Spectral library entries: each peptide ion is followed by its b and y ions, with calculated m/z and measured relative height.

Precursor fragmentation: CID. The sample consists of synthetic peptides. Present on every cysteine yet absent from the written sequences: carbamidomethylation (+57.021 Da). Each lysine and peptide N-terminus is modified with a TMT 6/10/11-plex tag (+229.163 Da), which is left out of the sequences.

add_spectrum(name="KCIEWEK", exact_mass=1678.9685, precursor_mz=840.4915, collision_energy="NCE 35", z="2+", data=[(1304.707, 66, "b6+"), (1175.665, 25, "b5+"), (1093.555, 60, "y6+"), (989.585, 100, "b4+"), (933.524, 17, "y5+"), (860.543, 18, "b3+"), (820.440, 33, "y4+"), (747.459, 21, "b2+"), (691.398, 95, "y3+"), (652.857, 29, "b6++"), (588.336, 22, "b5++"), (587.428, 49, "b1+"), (505.318, 24, "y2+"), (495.296, 9, "b4++"), (376.276, 66, "y1+")])

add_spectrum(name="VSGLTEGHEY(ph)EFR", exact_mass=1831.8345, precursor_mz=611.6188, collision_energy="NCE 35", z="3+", data=[(1146.425, 2, "y8+"), (1017.383, 11, "y7+"), (1010.547, 3, "b8+"), (960.361, 8, "y6+"), (873.488, 44, "b7+"), (829.869, 32, "b12++"), (823.302, 40, "y5+"), (816.466, 51, "b6+"), (756.334, 100, "b11++"), (752.809, 15, "y12++"), (709.293, 4, "y11++"), (694.260, 37, "y4+"), (691.813, 31, "b10++"), (687.424, 26, "b5+"), (680.782, 25, "y10++"), (624.240, 7, "y9++"), (586.376, 74, "b4+"), (573.716, 46, "y8++"), (570.298, 81, "b9++"), (509.195, 69, "y7++"), (505.777, 35, "b8++"), (480.684, 33, "y6++"), (473.292, 39, "b3+"), (451.230, 8, "y3+"), (416.271, 9, "b2+"), (412.155, 5, "y5++"), (347.633, 5, "y4++"), (329.239, 7, "b1+"), (322.187, 49, "y2+"), (226.119, 3, "y3++"), (175.119, 6, "y1+")])

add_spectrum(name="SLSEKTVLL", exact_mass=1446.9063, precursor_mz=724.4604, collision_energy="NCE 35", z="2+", data=[(1131.719, 4, "y8+"), (1018.635, 8, "y7+"), (931.603, 3, "y6+"), (802.560, 9, "y5+"), (658.913, 87, "b8++"), (646.361, 11, "b4+"), (602.371, 100, "b7++"), (566.363, 4, "y8++"), (552.837, 47, "b6++"), (517.318, 3, "b3+"), (502.313, 11, "b5++"), (430.286, 4, "b2+"), (401.784, 1, "y5++"), (317.202, 4, "b1+")])

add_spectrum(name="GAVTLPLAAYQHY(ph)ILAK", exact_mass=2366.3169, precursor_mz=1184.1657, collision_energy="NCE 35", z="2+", data=[(1992.056, 19, "b16+"), (1921.019, 13, "b15+"), (1911.034, 12, "y14+"), (1809.987, 10, "y13+"), (1807.935, 13, "b14+"), (1696.902, 100, "y12+"), (1694.850, 8, "b13+"), (1599.850, 36, "y11+"), (1486.766, 26, "y10+"), (1451.821, 15, "b12+"), (1415.729, 33, "y9+"), (1344.691, 29, "y8+"), (1314.762, 23, "b11+"), (1186.703, 7, "b10+"), (1053.570, 28, "y6+"), (1041.073, 14, "y16++"), (1023.640, 37, "b9+"), (1005.555, 22, "y15++"), (996.531, 19, "b16++"), (961.013, 12, "b15++"), (956.021, 42, "y14++"), (952.603, 45, "b8+"), (916.511, 21, "y5+"), (905.497, 33, "y13++"), (904.471, 9, "b14++"), (881.566, 33, "b7+"), (848.955, 19, "y12++"), (847.929, 22, "b13++"), (800.429, 8, "y11++"), (768.482, 6, "b6+"), (743.886, 10, "y10++"), (726.414, 21, "b12++"), (708.368, 4, "y9++"), (673.481, 15, "y4+"), (672.849, 23, "y8++"), (671.429, 85, "b5+"), (560.397, 18, "y3+"), (558.345, 53, "b4+"), (457.297, 26, "b3+"), (447.313, 13, "y2+"), (376.276, 40, "y1+"), (358.229, 13, "b2+")])

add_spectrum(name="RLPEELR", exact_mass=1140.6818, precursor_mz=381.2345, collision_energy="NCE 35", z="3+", data=[(756.425, 1, "y6+"), (643.341, 10, "y5+"), (546.288, 8, "y4+"), (499.355, 1, "b2+"), (484.292, 22, "b6++"), (427.750, 100, "b5++"), (417.246, 14, "y3+"), (386.271, 2, "b1+"), (363.229, 30, "b4++"), (322.174, 10, "y5++"), (298.708, 1, "b3++"), (288.203, 46, "y2+"), (250.181, 2, "b2++"), (193.639, 13, "b1++"), (175.119, 8, "y1+")])

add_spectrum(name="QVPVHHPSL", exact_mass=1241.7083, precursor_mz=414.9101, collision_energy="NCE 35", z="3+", data=[(790.477, 23, "b5+"), (786.426, 5, "y7+"), (689.373, 2, "y6+"), (653.418, 7, "b4+"), (590.305, 11, "y5+"), (556.314, 26, "b8++"), (512.798, 6, "b7++"), (464.272, 100, "b6++"), (457.297, 36, "b2+"), (453.246, 1, "y4+"), (443.251, 5, "y8++"), (395.742, 23, "b5++"), (393.716, 22, "y7++"), (358.229, 23, "b1+"), (345.190, 2, "y6++"), (316.187, 49, "y3+"), (295.656, 3, "y5++"), (227.126, 1, "y4++"), (219.134, 7, "y2+"), (132.102, 5, "y1+")])

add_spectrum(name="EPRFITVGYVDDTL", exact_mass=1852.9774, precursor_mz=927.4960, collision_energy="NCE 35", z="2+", data=[(1506.815, 1, "b11+"), (1495.779, 12, "y13+"), (1391.788, 2, "b10+"), (1292.720, 5, "b9+"), (1129.657, 3, "b8+"), (1072.635, 6, "b7+"), (973.567, 2, "b6+"), (881.425, 1, "y8+"), (872.519, 4, "b5+"), (861.949, 13, "b13++"), (811.425, 100, "b12++"), (759.435, 1, "b4+"), (753.911, 58, "b11++"), (725.335, 2, "y6+"), (699.867, 1, "y12++"), (696.398, 9, "b10++"), (646.864, 12, "b9++"), (612.367, 1, "b3+"), (565.332, 4, "b8++"), (536.821, 2, "b7++"), (359.213, 8, "b1+")])

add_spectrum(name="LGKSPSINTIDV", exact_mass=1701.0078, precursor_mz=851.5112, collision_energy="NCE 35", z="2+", data=[(1255.777, 2, "b8+"), (1141.734, 5, "b7+"), (1028.651, 2, "b6+"), (792.972, 100, "b11++"), (757.534, 5, "b3+"), (735.458, 34, "b10++"), (678.916, 28, "b9++"), (628.392, 13, "b8++"), (571.371, 10, "b7++"), (514.829, 5, "b6++")])

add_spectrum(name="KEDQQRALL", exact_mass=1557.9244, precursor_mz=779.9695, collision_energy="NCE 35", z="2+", data=[(1087.615, 2, "b5+"), (972.511, 7, "y8+"), (959.556, 3, "b4+"), (843.468, 12, "y7+"), (831.498, 100, "b3+"), (728.441, 80, "y6+"), (716.471, 12, "b2+"), (714.422, 37, "b8++"), (657.880, 20, "b7++"), (622.362, 19, "b6++"), (600.383, 5, "y5+"), (587.428, 8, "b1+"), (544.311, 3, "b5++"), (472.324, 3, "y4+")])

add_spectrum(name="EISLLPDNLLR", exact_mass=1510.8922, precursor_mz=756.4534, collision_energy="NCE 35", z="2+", data=[(1337.788, 8, "b10+"), (1224.704, 6, "b9+"), (1153.694, 26, "y10+"), (1111.620, 7, "b8+"), (1040.610, 36, "y9+"), (997.577, 59, "b7+"), (953.578, 13, "y8+"), (840.494, 19, "y7+"), (785.497, 80, "b5+"), (727.410, 45, "y6+"), (672.413, 47, "b4+"), (630.357, 2, "y5+"), (559.329, 28, "b3+"), (515.330, 100, "y4+"), (472.297, 19, "b2+"), (401.287, 2, "y3+"), (359.213, 33, "b1+"), (288.203, 1, "y2+")])

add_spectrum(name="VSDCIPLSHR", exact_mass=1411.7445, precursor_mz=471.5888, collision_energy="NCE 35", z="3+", data=[(804.412, 27, "b5+"), (691.328, 43, "b4+"), (619.824, 2, "b9++"), (609.347, 100, "y5+"), (531.298, 6, "b3+"), (512.294, 8, "y4+"), (441.734, 6, "y7++"), (416.271, 1, "b2+"), (399.210, 14, "y3+"), (361.719, 2, "y6++"), (329.239, 2, "b1+"), (312.178, 1, "y2+"), (305.177, 56, "y5++"), (175.119, 3, "y1+")])

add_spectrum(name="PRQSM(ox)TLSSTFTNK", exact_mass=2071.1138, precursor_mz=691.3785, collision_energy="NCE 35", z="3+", data=[(1013.547, 21, "y7+"), (926.514, 29, "y6+"), (848.930, 21, "b13++"), (839.482, 21, "y5+"), (791.908, 43, "b12++"), (741.385, 43, "b11++"), (738.435, 57, "y4+"), (667.850, 57, "b10++"), (617.327, 29, "b9++"), (614.343, 14, "y9++"), (591.366, 100, "y3+"), (573.811, 36, "b8++"), (530.295, 29, "b7++"), (490.319, 50, "y2+"), (473.753, 14, "b6++"), (376.276, 21, "y1+")])

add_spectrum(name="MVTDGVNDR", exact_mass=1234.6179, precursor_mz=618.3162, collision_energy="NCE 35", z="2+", data=[(1061.513, 27, "b8+"), (946.487, 5, "b7+"), (875.422, 14, "y8+"), (832.444, 12, "b6+"), (776.353, 9, "y7+"), (733.375, 8, "b5+"), (676.354, 97, "b4+"), (675.306, 7, "y6+"), (561.327, 30, "b3+"), (560.279, 100, "y5+"), (460.279, 11, "b2+"), (361.211, 12, "b1+"), (175.119, 3, "y1+")])